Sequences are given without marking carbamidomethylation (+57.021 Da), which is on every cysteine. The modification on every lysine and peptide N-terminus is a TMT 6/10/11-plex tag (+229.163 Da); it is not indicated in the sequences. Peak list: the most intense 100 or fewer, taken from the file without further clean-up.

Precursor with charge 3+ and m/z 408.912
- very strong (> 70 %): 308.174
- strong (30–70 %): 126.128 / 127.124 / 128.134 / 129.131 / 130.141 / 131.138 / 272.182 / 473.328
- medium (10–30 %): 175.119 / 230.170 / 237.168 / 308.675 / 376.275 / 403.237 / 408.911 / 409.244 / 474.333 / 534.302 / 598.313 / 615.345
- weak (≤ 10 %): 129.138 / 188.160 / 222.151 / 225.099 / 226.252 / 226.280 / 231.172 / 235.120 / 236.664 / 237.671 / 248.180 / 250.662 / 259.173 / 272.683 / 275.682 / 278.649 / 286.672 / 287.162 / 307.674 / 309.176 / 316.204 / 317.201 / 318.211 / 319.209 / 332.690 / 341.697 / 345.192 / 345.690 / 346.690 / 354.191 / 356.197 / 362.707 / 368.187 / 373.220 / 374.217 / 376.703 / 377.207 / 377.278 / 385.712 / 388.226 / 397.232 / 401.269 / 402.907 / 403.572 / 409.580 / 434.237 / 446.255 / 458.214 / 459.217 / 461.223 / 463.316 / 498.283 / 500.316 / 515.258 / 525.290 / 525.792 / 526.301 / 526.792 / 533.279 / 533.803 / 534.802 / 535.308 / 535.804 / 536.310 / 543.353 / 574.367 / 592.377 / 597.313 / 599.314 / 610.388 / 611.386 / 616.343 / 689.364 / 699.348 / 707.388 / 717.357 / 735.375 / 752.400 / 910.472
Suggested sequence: GRGDHPK, probability 0.98
Elemental formula: C47[13C]8H91N15[15N]2O14 | Matched intensity: 72% | Bonds covered: 5 of 6 | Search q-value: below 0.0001 | Protein match: DNA topoisomerase I, mitochondrial (TOP1MT, Q969P6) | Position in protein: 199-205 | Species: Homo sapiens | Order not shown by the fragments: G1-R2
Fragment matches:
126.128,tag reporter
127.124,tag reporter
128.134,tag reporter
129.131,tag reporter
129.138,tag reporter
130.141,tag reporter
131.138,tag reporter
222.151,b2(2+)
230.170,cleaved tag
231.172,cleaved tag iso1
235.120,internal HP
237.168,y2(2+)
237.671,y2(2+) iso1
250.662,b3(2+)
308.174,b4(2+)
308.675,b4(2+) iso1
309.176,b4(2+) iso2
368.187,b5-17(2+)
376.275,y1
376.703,b5(2+)
377.207,b5(2+) iso1
377.278,y1 iso1
402.907,p-18(3+)
403.237,p-17(3+)
403.572,p-17(3+) iso1
408.911,p(3+)
409.244,p(3+) iso1
409.580,p(3+) iso2
473.328,y2
474.333,y2 iso1
500.316,b3
592.377,y3-18
598.313,b4-17
599.314,b4-17 iso1
610.388,y3
611.386,y3 iso1
615.345,b4
616.343,b4 iso1
735.375,b5-17
752.400,b5

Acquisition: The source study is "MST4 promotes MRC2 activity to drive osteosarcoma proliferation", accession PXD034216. organism=Homo sapiens. Experimental condition: strain: SaOS-2; material: osteosarcoma cells; tmt mix: MST4 overexpression and empty vector control, three replicates each. Cleaved with trypsin. The spectra come from Orbitrap Fusion, and fragmentation was by HCD.